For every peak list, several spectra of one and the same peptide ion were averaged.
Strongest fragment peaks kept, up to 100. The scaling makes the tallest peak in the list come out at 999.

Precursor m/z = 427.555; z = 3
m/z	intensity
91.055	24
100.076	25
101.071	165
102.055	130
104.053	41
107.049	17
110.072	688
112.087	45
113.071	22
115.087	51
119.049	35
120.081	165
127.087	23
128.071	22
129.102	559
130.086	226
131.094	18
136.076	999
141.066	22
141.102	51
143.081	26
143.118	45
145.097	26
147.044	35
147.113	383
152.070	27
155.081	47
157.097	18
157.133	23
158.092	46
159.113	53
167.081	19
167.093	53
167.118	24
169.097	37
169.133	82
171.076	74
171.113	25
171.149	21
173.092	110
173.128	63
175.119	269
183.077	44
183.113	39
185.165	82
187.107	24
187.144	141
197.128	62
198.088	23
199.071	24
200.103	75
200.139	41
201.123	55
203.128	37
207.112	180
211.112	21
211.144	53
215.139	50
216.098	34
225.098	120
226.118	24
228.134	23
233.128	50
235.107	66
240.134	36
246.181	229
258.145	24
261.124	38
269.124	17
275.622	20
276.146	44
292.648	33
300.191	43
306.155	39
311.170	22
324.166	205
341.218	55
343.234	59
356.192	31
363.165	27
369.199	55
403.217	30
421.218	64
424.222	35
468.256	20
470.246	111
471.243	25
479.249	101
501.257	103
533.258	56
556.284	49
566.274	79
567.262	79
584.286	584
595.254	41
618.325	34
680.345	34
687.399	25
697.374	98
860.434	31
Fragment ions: 175.12 y1 +R | 369.20 y2 +H[Carbamidomethyl] | 470.25 y3 +T | 860.43 y6 +YIN | 479.25 y7++ +P | 225.10 b2 +HS | 324.17 b3 +V | 421.22 b4 +P | 211.11 b4++ | 584.29 b5 +Y | 292.65 b5++ | 697.37 b6 +I | 158.09 y1-NH3 | 567.26 y4-NH3 | 680.35 y5-NH3 | 306.16 b3-H2O | 566.27 b5-H2O | 556.28 a5 | 159.11 int(SV-CO) | 169.10 int(SV-H2O) | 169.13 int(VP-CO) | 187.11 int(SV) | 197.13 int(VP) | 198.09 int(NT-H2O) | 200.14 int(IN-CO) | 216.10 int(NT) | 228.13 int(IN) | 233.13 int(PY-CO) | 261.12 int(PY) | 110.07 imm(H) | 112.09 imm(R-NH3) | 136.08 imm(Y) | 471.24 y3 isotope
Top hit: HSVPYINTH[Carbamidomethyl]R, high
Modified residues: carbamidomethylation on H9
Monoisotopic mass: 1279.6422 Da
Bonds covered: 8 of 9
Protein match: Amino-acid acetyltransferase (argA, P0A6C5)
Residues: 15-24
Protein's organism: Escherichia coli
Residues whose order the peaks leave open: H1-S2

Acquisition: Sample: Escherichia coli. Note that fragmentation was by HCD.